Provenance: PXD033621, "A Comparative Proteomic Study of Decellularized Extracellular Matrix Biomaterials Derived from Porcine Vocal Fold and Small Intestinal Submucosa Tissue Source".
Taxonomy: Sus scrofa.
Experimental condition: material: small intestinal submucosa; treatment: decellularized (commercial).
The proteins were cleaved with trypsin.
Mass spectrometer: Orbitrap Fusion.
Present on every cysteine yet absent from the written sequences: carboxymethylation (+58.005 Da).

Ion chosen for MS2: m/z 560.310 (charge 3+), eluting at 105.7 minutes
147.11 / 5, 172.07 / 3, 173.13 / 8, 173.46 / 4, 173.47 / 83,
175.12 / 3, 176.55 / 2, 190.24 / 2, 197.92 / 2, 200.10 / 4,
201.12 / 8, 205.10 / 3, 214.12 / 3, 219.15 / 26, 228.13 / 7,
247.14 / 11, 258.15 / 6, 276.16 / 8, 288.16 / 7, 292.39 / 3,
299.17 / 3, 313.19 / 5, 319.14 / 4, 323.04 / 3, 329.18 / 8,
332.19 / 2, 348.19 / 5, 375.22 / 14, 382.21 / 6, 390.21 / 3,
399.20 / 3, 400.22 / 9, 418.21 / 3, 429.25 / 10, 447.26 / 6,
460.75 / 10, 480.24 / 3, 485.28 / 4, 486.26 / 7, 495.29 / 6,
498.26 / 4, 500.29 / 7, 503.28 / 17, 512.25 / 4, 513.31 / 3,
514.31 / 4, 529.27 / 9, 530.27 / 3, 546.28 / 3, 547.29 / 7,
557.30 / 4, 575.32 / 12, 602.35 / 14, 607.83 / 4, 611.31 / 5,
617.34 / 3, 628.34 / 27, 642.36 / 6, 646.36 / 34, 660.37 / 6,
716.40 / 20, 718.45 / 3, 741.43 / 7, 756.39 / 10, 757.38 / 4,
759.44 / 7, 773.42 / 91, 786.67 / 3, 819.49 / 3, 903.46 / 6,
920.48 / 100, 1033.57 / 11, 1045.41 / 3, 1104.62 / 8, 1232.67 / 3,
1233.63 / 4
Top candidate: FVTVQALFGNVQVEK [99%]
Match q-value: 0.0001 | Order taken from the database: F1-V2
Identified fragments: [(920.48, "y8"), (773.42, "y7"), (646.36, "b6"), (628.34, "b6-H2O"), (219.15, "a2"), (716.40, "y6"), (503.28, "y4"), (375.22, "y3"), (602.35, "y5"), (575.32, "b5"), (1033.57, "y9"), (247.14, "b2"), (429.25, "b4-H2O"), (460.75, "y8^2+"), (756.39, "y7-NH3"), (400.22, "int. TVQA"), (329.18, "int. TVQ"), (1104.62, "y10"), (201.12, "int. VT"), (173.13, "int. VT-CO"), (276.16, "y2"), (741.43, "b7-H2O"), (759.44, "b7"), (228.13, "int. VQ"), (486.26, "y4-NH3"), (447.26, "b4"), (903.46, "y8-NH3"), (258.15, "y2-H2O"), (147.11, "y1"), (348.19, "b3"), (313.19, "int. QAL"), (319.14, "int. FGN"), (607.83, "y11-H2O^2+"), (200.10, "int. QA"), (557.30, "b5-H2O"), (485.28, "y4-H2O"), (299.17, "int. VQA"), (205.10, "int. FG"), (399.20, "int. GNVQ"), (1232.67, "y11"), (418.21, "int. FGNV"), (172.07, "int. GN")]